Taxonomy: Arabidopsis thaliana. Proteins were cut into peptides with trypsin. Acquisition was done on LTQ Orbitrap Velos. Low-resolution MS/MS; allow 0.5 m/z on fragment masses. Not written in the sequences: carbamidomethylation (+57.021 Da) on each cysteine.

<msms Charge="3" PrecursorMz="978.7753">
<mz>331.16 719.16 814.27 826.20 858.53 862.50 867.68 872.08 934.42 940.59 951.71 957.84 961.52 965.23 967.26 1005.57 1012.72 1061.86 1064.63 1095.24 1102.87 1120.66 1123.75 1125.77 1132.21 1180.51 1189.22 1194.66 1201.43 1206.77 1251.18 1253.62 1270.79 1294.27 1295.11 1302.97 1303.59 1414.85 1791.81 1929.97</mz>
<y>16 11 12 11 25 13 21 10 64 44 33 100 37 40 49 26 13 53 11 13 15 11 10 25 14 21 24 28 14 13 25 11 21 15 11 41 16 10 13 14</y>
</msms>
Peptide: N(+0.98)GNM(+15.99)NHKPQYPHSYEDFKGDVQPSK
Conf.: 50%
Not ruled out: NGNM(+15.99)NHKPQ(+0.98)YPHSYEDFKGDVQPSK (confidence 15%); NGN(+0.98)M(+15.99)NHKPQYPHSYEDFKGDVQPSK (confidence 10%)
Too few site-determining ions to place the modification firmly.
Neutral mass: 2933.304 Da
Ion assignments under the best match: 331.16 = y3; 826.20 = b21^3+; 858.53 = y8; 867.68 = y15^2+; 940.59 = y24^3+; 965.23 = b16^2+; 1005.57 = y9; 1061.86 = y18^2+; 1102.87 = b18^2+; 1120.66 = y10; 1125.77 = y19^2+; 1189.22 = b20^2+; 1201.43 = b10; 1251.18 = y21^2+; 1302.97 = b22^2+; 1929.97 = b16